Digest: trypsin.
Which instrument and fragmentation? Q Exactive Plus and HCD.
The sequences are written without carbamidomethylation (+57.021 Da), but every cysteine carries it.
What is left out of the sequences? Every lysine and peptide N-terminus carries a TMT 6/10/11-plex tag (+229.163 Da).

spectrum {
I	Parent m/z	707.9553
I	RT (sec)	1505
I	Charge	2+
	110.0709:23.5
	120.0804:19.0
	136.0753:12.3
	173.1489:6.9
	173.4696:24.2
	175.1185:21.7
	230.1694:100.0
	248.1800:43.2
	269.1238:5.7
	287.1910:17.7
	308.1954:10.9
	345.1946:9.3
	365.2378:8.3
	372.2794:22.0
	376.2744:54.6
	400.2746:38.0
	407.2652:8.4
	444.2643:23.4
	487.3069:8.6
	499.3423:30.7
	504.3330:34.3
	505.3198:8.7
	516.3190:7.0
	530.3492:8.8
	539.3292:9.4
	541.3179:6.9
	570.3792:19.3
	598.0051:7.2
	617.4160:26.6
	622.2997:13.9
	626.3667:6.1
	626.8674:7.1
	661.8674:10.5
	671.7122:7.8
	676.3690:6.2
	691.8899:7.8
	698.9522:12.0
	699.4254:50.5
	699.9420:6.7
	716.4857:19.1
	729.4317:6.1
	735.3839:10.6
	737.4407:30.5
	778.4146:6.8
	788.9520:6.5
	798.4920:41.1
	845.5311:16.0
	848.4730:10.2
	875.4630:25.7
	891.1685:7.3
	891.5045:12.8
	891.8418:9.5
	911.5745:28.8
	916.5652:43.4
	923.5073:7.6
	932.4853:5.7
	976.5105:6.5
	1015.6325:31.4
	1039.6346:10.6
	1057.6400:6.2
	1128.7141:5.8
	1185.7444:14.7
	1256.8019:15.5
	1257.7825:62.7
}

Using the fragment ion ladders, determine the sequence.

The precursor at m/z 707.9553 with charge 2+ has a neutral mass of 1413.896 Da.

We read the y series from the C-terminus, starting from water plus a proton (19.018):
y1 376.2744: +357.2566 = K(+229.16)
y2 504.3330: +128.0586 = Q
y3 617.4160: +113.0830 = L/I
y4 716.4857: +99.0697 = V
y5 845.5311: +129.0454 = E
y6 916.5652: +71.0341 = A
y7 1015.6325: +99.0673 = V
y8 1128.7141: +113.0816 = L/I
The whole peptide (MH+) lies 286.19 above the last y ion, matching G with the terminal +229.16

b ions: N-terminus first, starting mass one proton (1.007):
b1 287.1910: +286.1837 = G with the terminal +229.16
b2 400.2746: +113.0836 = L/I
b3 499.3423: +99.0677 = V
b4 570.3792: +71.0369 = A
b5 699.4254: +129.0462 = E
b6 798.4920: +99.0666 = V
b7 911.5745: +113.0825 = L/I
b8 1039.6346: +128.0601 = Q
Final b -> MH+ less water: 357.26 = K(+229.16)

Match: GIVAEVIQK, calculated mass 1413.896 Da. The steps do not tell L from I, so the letters chosen there are not shown by the ladders.

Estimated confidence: confident, 99%
Assignments: 230.1694 -> tag ion | 287.1910 -> b1 | 372.2794 -> a2 | 376.2744 -> y1 | 400.2746 -> b2 | 487.3069 -> y2-NH3 | 499.3423 -> b3 | 504.3330 -> y2 | 570.3792 -> b4 | 617.4160 -> y3 | 698.9522 -> prec-H2O++ | 699.4254 -> b5 | 716.4857 -> y4 | 798.4920 -> b6 | 845.5311 -> y5 | 911.5745 -> b7 | 916.5652 -> y6 | 1015.6325 -> y7 | 1039.6346 -> b8 | 1128.7141 -> y8